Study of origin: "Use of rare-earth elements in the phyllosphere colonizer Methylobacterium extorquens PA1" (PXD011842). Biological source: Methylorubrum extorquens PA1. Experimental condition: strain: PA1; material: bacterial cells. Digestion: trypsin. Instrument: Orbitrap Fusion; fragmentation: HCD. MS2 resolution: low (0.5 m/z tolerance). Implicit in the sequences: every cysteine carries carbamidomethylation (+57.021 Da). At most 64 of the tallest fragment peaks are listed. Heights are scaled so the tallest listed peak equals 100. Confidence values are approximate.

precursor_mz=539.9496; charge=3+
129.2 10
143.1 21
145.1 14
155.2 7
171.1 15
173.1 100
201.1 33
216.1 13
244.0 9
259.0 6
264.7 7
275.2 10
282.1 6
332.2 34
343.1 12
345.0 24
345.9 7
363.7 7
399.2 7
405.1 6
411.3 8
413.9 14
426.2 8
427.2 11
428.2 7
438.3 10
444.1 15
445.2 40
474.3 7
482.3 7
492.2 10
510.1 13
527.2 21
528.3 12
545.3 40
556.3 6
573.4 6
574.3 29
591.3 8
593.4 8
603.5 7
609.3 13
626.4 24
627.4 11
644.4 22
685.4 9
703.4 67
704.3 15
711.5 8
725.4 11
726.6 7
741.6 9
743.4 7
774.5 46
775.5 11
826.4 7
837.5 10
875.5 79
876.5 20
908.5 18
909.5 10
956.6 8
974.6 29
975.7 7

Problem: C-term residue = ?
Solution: Lysine, symbol K.

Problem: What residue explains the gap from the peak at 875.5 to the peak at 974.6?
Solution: The gap amounts to 99.1; the matching residue is valine (V) at residue mass 99.1.

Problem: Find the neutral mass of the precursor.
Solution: 1616.827 Da, found by subtracting 1.00728 from the m/z and multiplying the difference by 3.

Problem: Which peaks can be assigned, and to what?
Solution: 129.2 = y1-H2O, 173.1 = a2, 201.1 = b2, 275.2 = y3, 332.2 = y4, 399.2 = b4-NH3, 413.9 = b8-H2O++, 427.2 = y5-H2O, 438.3 = y9++, 445.2 = y5, 527.2 = b5-H2O, 545.3 = b5, 556.3 = y6-H2O, 574.3 = y6, 626.4 = b6-H2O, 644.4 = b6, 685.4 = y7-H2O, 703.4 = y7, 704.3 = y7 iso1, 725.4 = b7-H2O, 743.4 = b7, 774.5 = y8, 775.5 = y8 iso1, 826.4 = b8-H2O, 875.5 = y9, 876.5 = y9 iso1, 956.6 = y10-H2O, 974.6 = y10, 975.7 = y10 iso1

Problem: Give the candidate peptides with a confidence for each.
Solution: TVTNEVVTAEELGGAK
Conf.: 99%

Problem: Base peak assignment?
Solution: m/z 173.1 is due to a2, that is, the first 2 residues (TV), charge 1+, minus CO.